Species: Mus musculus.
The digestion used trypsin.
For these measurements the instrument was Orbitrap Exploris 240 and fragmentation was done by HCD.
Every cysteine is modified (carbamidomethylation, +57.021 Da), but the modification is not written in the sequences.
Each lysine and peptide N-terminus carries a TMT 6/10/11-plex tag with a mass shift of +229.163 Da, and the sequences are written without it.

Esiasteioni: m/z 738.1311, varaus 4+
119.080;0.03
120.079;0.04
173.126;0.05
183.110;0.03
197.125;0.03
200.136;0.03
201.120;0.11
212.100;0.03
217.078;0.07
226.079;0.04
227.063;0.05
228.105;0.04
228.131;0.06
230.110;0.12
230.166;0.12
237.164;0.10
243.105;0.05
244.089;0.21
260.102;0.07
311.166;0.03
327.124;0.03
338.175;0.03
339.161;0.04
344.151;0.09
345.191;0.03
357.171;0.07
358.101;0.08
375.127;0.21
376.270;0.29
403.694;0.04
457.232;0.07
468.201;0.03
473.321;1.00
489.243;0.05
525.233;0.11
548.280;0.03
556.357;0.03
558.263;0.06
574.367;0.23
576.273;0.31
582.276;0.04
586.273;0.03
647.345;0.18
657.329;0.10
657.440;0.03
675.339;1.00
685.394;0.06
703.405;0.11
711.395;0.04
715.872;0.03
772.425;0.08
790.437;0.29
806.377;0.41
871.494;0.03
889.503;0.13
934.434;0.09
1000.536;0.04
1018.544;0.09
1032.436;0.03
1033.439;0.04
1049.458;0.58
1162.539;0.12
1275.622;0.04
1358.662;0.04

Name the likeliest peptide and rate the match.
DSGSVMQDLLTVTQNLEVSETPK, 99%

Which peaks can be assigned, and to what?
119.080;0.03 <unknown>
120.079;0.04 <unknown>
173.126;0.05 <TV-CO internal>
183.110;0.03 <TV-H2O internal>
197.125;0.03 <unknown>
200.136;0.03 <NL-CO internal>
201.120;0.11 <TV internal>
212.100;0.03 <TQ-H2O internal>
217.078;0.07 <SE internal>
226.079;0.04 <unknown>
227.063;0.05 <unknown>
228.105;0.04 <unknown>
228.131;0.06 <NL internal>
230.110;0.12 <TQ internal>
230.166;0.12 <whole tag>
237.164;0.10 <y2 2+>
243.105;0.05 <QN internal>
244.089;0.21 <QD internal>
260.102;0.07 <MQ internal>
311.166;0.03 <unknown>
327.124;0.03 <unknown>
338.175;0.03 <unknown>
339.161;0.04 <unknown>
344.151;0.09 <TQN internal>
345.191;0.03 <b1>
357.171;0.07 <QDL internal>
358.101;0.08 <unknown>
375.127;0.21 <MQD internal>
376.270;0.29 <y1>
403.694;0.04 <unknown>
457.232;0.07 <TQNL internal>
468.201;0.03 <unknown>
473.321;1.00 <y2>
489.243;0.05 <b3>
525.233;0.11 <unknown>
548.280;0.03 <a4>
556.357;0.03 <y3-H2O>
558.263;0.06 <b4-H2O>
574.367;0.23 <y3>
576.273;0.31 <b4>
582.276;0.04 <unknown>
586.273;0.03 <unknown>
647.345;0.18 <a5>
657.329;0.10 <b5-H2O>
657.440;0.03 <unknown>
675.339;1.00 <b5>
685.394;0.06 <y4-H2O>
703.405;0.11 <y4>
711.395;0.04 <unknown>
715.872;0.03 <unknown>
772.425;0.08 <y5-H2O>
790.437;0.29 <y5>
806.377;0.41 <b6>
871.494;0.03 <y6-H2O>
889.503;0.13 <y6>
934.434;0.09 <b7>
1000.536;0.04 <y7-H2O>
1018.544;0.09 <y7>
1032.436;0.03 <b8-NH3>
1033.439;0.04 <b8-NH3 isotope>
1049.458;0.58 <b8>
1162.539;0.12 <b9>
1275.622;0.04 <b10>
1358.662;0.04 <b11-H2O>

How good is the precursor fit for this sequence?
The theoretical m/z is 738.1427, which gives an error of -15.8 ppm.

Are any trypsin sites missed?
Missed sites: 0.

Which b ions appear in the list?
b1, b3, b4, b5, b6, b7, b8, b9 and b10.

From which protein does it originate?
Melanoma-associated antigen D1 (Maged2, Q9ER67), residues 22 to 44.